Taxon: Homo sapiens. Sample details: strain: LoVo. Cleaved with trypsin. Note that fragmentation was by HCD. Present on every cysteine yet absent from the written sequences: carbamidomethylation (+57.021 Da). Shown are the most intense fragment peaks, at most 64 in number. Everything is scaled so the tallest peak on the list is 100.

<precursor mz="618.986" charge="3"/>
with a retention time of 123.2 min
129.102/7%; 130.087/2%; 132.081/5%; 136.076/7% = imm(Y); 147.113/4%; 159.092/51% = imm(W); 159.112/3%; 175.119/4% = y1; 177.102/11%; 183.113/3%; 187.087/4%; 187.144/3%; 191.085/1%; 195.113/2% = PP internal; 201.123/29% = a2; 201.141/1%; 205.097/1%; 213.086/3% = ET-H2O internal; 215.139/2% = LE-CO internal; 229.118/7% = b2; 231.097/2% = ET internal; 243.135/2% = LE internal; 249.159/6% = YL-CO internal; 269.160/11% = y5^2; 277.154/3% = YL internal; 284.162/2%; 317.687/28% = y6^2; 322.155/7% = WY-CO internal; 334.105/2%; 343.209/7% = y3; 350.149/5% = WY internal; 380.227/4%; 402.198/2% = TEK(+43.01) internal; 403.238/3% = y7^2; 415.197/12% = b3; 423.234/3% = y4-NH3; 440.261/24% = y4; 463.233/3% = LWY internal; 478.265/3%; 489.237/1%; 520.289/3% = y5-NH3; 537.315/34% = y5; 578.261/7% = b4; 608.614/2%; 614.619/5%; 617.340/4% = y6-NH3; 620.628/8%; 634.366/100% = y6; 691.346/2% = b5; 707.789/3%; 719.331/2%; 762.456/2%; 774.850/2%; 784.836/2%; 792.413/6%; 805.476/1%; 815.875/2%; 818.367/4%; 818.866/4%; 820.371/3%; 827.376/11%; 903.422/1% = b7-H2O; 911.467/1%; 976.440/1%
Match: DLWYLETEK(+43.01)PPPPAR
How sure: firm
Elemental formula: C86H127N21O25
Bond coverage: 10 of 14
Organism: Homo sapiens
Neutral mass: 1853.936 Da
Stretches of unproven order: D1-L2, E6-E8, P13-A14